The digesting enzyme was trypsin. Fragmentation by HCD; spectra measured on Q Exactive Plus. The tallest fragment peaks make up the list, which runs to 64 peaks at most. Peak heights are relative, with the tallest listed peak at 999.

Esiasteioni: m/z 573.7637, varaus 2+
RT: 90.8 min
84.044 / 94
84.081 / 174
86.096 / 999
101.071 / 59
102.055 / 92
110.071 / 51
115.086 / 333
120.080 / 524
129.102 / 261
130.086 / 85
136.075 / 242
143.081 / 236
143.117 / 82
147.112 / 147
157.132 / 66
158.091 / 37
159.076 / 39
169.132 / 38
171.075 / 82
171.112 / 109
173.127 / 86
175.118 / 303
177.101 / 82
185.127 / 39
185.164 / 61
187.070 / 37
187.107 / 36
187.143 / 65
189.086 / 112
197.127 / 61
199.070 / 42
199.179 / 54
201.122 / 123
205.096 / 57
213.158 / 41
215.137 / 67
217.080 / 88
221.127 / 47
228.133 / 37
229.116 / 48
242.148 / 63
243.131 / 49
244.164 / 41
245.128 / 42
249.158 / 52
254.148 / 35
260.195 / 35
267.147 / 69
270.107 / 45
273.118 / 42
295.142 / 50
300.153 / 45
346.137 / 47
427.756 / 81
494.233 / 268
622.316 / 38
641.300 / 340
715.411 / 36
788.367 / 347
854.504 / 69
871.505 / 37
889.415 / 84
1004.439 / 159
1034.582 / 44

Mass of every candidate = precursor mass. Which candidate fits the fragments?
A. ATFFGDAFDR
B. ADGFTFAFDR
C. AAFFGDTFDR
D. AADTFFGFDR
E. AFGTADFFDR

AADTFFGFDR, labeled D. Matched b and y ions per candidate: 1 for A, 2 for B, 4 for C, 7 for D and 1 for E.

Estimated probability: 0.99
Ions assigned: 115.086 is a2, 120.080 is Imm-F, 143.081 is b2, 158.091 is y1-NH3, 175.118 is y1, 273.118 is y2-NH3, 494.233 is y4, 641.300 is y5, 788.367 is y6, 889.415 is y7, 1004.439 is y8